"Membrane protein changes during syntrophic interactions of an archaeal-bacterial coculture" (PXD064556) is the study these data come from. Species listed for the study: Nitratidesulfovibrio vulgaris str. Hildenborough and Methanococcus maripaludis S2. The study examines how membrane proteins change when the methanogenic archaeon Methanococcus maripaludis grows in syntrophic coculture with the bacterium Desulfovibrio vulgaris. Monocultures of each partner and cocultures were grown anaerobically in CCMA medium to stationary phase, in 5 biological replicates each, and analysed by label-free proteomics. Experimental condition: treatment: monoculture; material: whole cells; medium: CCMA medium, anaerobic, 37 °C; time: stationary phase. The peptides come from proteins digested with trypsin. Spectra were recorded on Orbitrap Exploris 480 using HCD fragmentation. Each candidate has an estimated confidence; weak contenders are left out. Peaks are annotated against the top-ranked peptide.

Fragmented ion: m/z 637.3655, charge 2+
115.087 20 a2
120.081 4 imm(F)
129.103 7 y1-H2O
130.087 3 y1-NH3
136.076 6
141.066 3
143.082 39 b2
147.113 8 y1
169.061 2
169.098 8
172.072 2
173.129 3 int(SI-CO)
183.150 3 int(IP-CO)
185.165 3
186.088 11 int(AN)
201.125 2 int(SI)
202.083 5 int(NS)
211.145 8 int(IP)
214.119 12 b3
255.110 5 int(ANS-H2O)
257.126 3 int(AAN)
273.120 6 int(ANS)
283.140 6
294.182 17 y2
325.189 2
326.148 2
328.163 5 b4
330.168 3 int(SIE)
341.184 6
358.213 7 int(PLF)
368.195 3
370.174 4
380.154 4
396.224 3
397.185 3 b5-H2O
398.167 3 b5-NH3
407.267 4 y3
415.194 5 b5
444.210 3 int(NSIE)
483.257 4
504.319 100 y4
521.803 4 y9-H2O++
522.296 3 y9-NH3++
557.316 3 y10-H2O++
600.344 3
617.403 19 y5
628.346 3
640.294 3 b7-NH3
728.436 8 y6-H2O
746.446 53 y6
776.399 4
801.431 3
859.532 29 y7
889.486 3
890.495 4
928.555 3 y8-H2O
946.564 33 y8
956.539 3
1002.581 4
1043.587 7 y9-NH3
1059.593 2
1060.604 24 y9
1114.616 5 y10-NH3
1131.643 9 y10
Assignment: AAANSIEIPLFK
Probability correct: 99%
Also possible: none
Modifications: none
Theoretical neutral mass: 1272.7078 Da
Error: +6.8 ppm
Share of listed intensity explained: 85%
Bond coverage: 10 of 11
From protein: Enolase (MMP1328, Q6LXM2)
Residues: 94-105
Taxon: Methanococcus maripaludis
Neutral mass: 1272.716 Da
Order taken from the database: none